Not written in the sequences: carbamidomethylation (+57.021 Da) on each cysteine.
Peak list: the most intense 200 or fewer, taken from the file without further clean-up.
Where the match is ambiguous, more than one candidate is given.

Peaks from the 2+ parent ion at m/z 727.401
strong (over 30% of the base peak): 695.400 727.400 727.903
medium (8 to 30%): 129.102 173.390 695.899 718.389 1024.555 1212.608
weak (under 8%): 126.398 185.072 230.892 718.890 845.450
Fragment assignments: 129.102 y1-H2O, 695.400 parent-CH4SO²⁺, 695.899 parent-CH4SO²⁺+i, 718.389 parent-H2O²⁺, 718.890 parent-H2O²⁺+i, 727.400 parent²⁺, 727.903 parent²⁺+i, 1024.555 y10, 1212.608 y12
Proposed sequence: KLTSSM[Oxidation]ATSLTGLK
ID confidence: possible
Could also be: none
Precursor neutral mass: 1452.787 Da

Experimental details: The sample was sourced from Ferrimicrobium acidiphilum DSM 19497. Conditions of this sample: run type: fraction series; strain: DSM 19497; material: cells; fraction: basic reverse phase fraction 10. Proteins were digested with trypsin. These are HCD spectra acquired on Orbitrap Fusion.